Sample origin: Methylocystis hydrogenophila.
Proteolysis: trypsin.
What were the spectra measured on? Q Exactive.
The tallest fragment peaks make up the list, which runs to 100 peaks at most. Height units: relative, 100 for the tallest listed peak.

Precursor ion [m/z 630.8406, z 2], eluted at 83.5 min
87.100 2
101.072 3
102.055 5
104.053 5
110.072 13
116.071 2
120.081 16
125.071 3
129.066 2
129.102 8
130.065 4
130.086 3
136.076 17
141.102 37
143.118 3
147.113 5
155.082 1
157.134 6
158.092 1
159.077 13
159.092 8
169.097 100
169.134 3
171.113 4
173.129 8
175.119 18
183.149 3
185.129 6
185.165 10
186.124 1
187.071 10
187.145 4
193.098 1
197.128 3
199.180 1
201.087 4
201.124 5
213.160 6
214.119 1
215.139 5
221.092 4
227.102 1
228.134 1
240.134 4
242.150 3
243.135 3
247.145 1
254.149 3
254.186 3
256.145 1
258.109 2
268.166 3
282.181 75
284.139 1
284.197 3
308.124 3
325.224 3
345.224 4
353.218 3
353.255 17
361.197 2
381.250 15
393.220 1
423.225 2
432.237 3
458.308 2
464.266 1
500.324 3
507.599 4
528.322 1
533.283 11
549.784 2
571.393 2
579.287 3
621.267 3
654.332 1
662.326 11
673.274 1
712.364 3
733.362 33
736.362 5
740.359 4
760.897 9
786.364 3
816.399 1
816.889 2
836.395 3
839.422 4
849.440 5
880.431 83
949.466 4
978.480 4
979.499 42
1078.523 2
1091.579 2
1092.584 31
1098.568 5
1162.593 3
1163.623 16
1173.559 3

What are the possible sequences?
PALVFAETAWR [0.99]

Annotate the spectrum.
[(102.06, "immonium E"), (120.08, "immonium F"), (141.10, "a2"), (157.13, "internal AL-CO"), (158.09, "y1-NH3"), (159.09, "immonium W"), (169.10, "b2"), (175.12, "y1"), (185.13, "internal AL"), (185.17, "internal LV-CO"), (201.09, "internal AE"), (213.16, "internal LV"), (247.15, "internal VF"), (254.19, "a3"), (282.18, "b3"), (284.20, "internal ALV"), (353.26, "a4"), (361.20, "y2"), (381.25, "b4"), (432.24, "y3"), (500.32, "a5"), (528.32, "b5"), (533.28, "y4"), (662.33, "y5"), (733.36, "y6"), (880.43, "y7"), (979.50, "y8"), (1092.58, "y9"), (1163.62, "y10")]

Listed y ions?
y1, y2, y3, y4, y5, y6, y7, y8, y9 and y10.

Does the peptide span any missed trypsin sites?
None.

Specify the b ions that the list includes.
b2, b3, b4 and b5.